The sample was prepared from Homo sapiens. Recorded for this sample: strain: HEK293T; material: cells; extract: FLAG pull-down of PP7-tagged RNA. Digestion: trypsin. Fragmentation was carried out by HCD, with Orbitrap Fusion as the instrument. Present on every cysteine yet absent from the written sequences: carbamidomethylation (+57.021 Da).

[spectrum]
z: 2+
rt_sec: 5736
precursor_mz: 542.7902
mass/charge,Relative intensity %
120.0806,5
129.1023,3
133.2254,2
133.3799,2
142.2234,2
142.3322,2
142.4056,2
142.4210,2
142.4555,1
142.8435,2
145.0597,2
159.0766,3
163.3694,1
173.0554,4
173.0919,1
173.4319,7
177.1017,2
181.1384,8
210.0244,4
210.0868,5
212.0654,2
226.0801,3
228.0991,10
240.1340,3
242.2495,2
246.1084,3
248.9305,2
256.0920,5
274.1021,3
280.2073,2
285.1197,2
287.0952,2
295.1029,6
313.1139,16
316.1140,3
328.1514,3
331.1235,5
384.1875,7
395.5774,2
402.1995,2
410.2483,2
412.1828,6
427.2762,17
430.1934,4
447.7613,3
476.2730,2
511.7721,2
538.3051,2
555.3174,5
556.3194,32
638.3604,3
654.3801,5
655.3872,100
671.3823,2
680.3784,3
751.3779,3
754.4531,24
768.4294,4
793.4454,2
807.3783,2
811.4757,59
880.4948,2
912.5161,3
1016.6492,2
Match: DGTGVVEFVR[+6.0201], 99%
Modifications: a heavy SILAC label on R10; Formula: C41[13C]6H75N13O16; Calculated monoisotopic mass: 1083.5656 Da; Mass error: +0.2 ppm; Matched intensity: 73%; Source protein: Serine/arginine-rich splicing factor 1 (SRSF1, Q07955); Protein positions: 155-164; Protein's organism: Homo sapiens; Stretches of unproven order: D1-G2
Annotated peaks:
120.0806: Imm-F
145.0597: a2
159.0766: GT internal
173.0554: b2
181.1384: y1
246.1084: a3
256.0920: b3-18
274.1021: b3
280.2073: y2
313.1139: b4-18
331.1235: b4
402.1995: a5
410.2483: y3-17
412.1828: b5-18
427.2762: y3
430.1934: b5
447.7613: y8-18^2+
476.2730: y9-18^2+
538.3051: y4-18
556.3194: y4
638.3604: y5-17
655.3872: y5
754.4531: y6
811.4757: y7
912.5161: y8